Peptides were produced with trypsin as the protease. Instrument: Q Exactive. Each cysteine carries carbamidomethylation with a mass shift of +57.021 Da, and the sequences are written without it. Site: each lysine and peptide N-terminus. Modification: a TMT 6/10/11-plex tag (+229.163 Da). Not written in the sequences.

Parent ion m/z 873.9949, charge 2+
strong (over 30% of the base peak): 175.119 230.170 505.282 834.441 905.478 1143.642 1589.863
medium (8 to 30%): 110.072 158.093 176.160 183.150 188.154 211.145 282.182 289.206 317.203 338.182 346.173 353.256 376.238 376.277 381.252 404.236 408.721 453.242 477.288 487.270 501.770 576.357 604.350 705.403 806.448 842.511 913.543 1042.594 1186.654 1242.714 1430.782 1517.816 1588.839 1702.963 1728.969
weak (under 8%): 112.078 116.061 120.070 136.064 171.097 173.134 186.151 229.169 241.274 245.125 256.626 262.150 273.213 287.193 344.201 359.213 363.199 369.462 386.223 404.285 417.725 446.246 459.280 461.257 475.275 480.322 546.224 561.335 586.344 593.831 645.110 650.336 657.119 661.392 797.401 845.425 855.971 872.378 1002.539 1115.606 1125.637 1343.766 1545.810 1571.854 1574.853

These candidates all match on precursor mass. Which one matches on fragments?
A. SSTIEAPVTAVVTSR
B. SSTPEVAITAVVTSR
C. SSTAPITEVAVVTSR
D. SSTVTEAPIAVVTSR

Answer: D

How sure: very strong
Peak identities:
ion	m/z
y1-NH3	158.09
y1	175.12
int. PI-CO	183.15
int. PI	211.15
tag ion	230.17
y2-NH3	245.13
y2	262.15
int. API	282.18
a1	289.21
b1	317.20
y3-NH3	346.17
y3	363.20
a2	376.24
int. PIAV	381.25
b2-H2O	386.22
b2	404.24
a3	477.29
int. PIAVV	480.32
b3-H2O	487.27
b3	505.28
y5	561.34
a4	576.36
b4-H2O	586.34
b4	604.35
b5	705.40
a6	806.45
b6	834.44
y8	842.51
b7	905.48
y9	913.54
b8	1002.54
y10	1042.59
b9	1115.61
y11-H2O	1125.64
y11	1143.64
b10	1186.65
y12	1242.71
y13	1343.77
y14	1430.78